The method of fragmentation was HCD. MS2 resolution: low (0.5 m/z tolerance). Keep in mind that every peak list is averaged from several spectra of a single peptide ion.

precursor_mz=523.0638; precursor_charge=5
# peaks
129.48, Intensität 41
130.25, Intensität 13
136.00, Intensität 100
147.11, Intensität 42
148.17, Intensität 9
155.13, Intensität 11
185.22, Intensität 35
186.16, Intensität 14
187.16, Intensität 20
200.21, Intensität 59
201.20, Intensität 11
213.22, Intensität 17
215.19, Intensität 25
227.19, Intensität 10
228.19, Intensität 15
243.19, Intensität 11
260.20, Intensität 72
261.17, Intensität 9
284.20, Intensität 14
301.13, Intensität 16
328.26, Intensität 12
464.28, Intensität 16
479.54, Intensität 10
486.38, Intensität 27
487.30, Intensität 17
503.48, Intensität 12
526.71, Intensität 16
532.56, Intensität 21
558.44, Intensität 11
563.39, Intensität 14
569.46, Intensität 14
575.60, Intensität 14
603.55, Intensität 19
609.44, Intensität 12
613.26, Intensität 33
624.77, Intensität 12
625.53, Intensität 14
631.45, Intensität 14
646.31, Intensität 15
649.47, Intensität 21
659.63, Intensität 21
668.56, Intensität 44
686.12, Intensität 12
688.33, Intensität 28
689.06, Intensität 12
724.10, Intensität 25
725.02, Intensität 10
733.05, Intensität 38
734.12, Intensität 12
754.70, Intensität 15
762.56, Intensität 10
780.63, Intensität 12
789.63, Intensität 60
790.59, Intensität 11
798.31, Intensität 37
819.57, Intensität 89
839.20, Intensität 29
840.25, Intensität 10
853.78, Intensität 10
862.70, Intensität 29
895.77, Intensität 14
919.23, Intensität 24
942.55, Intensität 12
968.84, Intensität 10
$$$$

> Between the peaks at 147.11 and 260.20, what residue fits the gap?
The peaks are 113.09 apart, matching leucine or isoleucine (L/I) with residue mass 113.08.

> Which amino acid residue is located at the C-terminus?
K, lysine.

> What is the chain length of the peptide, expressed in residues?
The peptide is 24 residues long.

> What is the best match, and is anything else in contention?
YGQDVLVLESHDRPGGAAHSFDIK
Conf.: very high, 99%

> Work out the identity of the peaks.
136.00	immonium Y
260.20	y2
668.56	b19³⁺
147.11	y1
798.31	y15²⁺
613.26	y17³⁺
862.70	y16²⁺ or b16²⁺
919.23	y17²⁺
532.56	y15³⁺
464.28	b4
754.70	y14²⁺
563.39	b5
575.60	y16³⁺ or b16³⁺
609.44	y5
686.12	y13²⁺
503.48	y14³⁺
243.19	y2-NH3
968.84	y18²⁺

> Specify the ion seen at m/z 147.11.
m/z: 147.11 | Ion: y1 | Description: the last residue (K), charge 1+

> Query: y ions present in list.
y1, y2, y5, y13, y14, y15, y17 and y18.